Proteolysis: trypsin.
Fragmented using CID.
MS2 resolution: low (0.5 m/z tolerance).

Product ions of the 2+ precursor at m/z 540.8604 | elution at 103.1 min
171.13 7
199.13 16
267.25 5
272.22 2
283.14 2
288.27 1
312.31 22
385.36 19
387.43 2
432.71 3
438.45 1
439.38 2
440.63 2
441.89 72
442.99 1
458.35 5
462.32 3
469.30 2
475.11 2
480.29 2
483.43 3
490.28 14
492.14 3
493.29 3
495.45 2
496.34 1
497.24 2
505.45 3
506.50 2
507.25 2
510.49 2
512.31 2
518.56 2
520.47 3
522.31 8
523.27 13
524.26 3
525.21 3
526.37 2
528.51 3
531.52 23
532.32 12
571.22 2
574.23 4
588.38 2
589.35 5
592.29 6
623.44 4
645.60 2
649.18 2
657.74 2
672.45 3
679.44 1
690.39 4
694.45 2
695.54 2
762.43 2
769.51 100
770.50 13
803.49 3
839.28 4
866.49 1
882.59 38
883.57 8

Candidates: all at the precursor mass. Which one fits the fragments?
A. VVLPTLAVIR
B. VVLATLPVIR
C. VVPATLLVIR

Option A: VVLPTLAVIR. Count the b and y ions that match: 14 for A, 9 for B and 6 for C.

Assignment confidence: 99%
Assigned peaks:
ion	m/z
y2	288.27
y4	458.35
y6	672.45
y7	769.51
y7++	385.36
y8	882.59
y8++	441.89
b2	199.13
b3	312.31
b5	510.49
b6	623.44
b7	694.45
a2	171.13
y7 M+1	770.50
y8 M+1	883.57